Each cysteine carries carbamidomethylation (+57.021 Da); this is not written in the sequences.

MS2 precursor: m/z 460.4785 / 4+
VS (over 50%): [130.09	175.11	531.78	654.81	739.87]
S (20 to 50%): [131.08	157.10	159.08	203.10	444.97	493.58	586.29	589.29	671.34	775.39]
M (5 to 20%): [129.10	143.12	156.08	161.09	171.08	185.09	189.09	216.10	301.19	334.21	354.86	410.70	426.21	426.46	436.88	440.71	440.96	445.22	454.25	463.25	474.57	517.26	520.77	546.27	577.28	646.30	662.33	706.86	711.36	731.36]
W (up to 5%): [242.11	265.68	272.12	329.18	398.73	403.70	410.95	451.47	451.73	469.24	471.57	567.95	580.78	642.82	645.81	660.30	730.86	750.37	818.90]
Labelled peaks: 131.08 is internal SA-CO | 156.08 is y1 | 159.08 is internal SA | 161.09 is internal TS-CO | 171.08 is internal TS-H2O | 175.11 is a2 | 185.09 is b2-H2O | 189.09 is internal TS | 203.10 is b2 | 216.10 is internal SAG | 272.12 is b3-H2O | 329.18 is internal SAGI | 334.21 is y5++ | 354.86 is y8+++ | 398.73 is y6++ | 436.88 is y10+++ | 454.25 is y7-H2O++ | 463.25 is y7++ | 474.57 is y11+++ | 493.58 is y12+++ | 517.26 is y13+++ | 531.78 is y8++ | 546.27 is y14+++ | 580.78 is y9-NH3++ | 589.29 is y9++ | 645.81 is y10-H2O++ | 646.30 is y10-NH3++ | 654.81 is y10++ | 711.36 is y11++ | 730.86 is y12-H2O++ | 731.36 is y12-NH3++ | 739.87 is y12++ | 775.39 is y13++ | 818.90 is y14++
Candidate: TTSAGIMDHEEARRKH
Chance of being right: 99%
Chemical formula: C74H123N27O26S | Calculated mass: 1837.8853 Da | Intensity explained: 69% | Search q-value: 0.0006 | Protein match: Small ribosomal subunit protein uS8 (RPS15A, P62244) | Protein's organism: Homo sapiens | Order taken from the database: A12-K15

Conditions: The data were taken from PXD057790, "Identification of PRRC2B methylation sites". The sample was sourced from Homo sapiens. Sample details: strain: HEK 293T; extract: chymotrypsin digest. The peptides result from digestion with chymotrypsin. MS instrument: Q Exactive | fragmentation: HCD.